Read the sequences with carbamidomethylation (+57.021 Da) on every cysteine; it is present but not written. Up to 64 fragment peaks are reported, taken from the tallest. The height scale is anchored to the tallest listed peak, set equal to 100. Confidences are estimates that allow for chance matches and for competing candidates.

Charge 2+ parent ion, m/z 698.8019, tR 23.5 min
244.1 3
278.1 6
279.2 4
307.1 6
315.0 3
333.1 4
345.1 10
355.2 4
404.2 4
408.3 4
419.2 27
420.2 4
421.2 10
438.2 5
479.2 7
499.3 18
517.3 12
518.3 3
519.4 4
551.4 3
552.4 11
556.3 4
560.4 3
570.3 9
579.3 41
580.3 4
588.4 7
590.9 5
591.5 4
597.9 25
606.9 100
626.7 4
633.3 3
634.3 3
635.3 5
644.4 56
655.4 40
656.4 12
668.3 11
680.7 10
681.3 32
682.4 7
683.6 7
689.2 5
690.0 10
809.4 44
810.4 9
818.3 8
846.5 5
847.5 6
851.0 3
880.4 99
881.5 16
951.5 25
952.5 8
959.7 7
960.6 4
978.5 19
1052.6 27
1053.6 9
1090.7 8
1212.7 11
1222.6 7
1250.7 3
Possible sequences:
1. AICTAADDCPFR, confident, 99%
Chemical formula: C57H89N17O20S2; Calculated mass: 1395.5911 Da; Explained intensity: 63%; Bonds covered: 8 of 11; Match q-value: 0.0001; From protein: RNA-editing substrate-binding complex 6 protein domain-containing protein (Tb06.4M18.600, Q584T3); Organism: Trypanosoma brucei; Measured neutral mass: 1395.589 Da
Identified fragments:
606.9: y(10)^2+
880.4: y(7)
809.4: y(6)
579.3: y(4)
419.2: y(3)
1052.6: y(9)
951.5: y(8)
597.9: y(10)-18^2+
978.5: b(9)
499.3: b(5)-18
881.5: y(7) M+1
517.3: b(5)
1212.7: y(10)
690.0: precursor-18^2+
345.1: b(3)
570.3: b(6)-18
1053.6: y(9) M+1
810.4: y(6) M+1
952.5: y(8) M+1
818.3: b(8)
588.4: b(6)
1222.6: b(11)
420.2: y(3) M+1
580.3: y(4) M+1
560.4: a(6)
518.3: b(5) M+1

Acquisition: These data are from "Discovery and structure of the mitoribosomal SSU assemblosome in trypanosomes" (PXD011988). Sample: Trypanosoma brucei brucei TREU927. Experimental condition: strain: TREU927; material: affinity-purified mitoribosomal small subunit assembly intermediate. Protein cleavage by trypsin. Run on LTQ Orbitrap Elite. Fragments were measured at unit resolution, so match them within 0.5 m/z.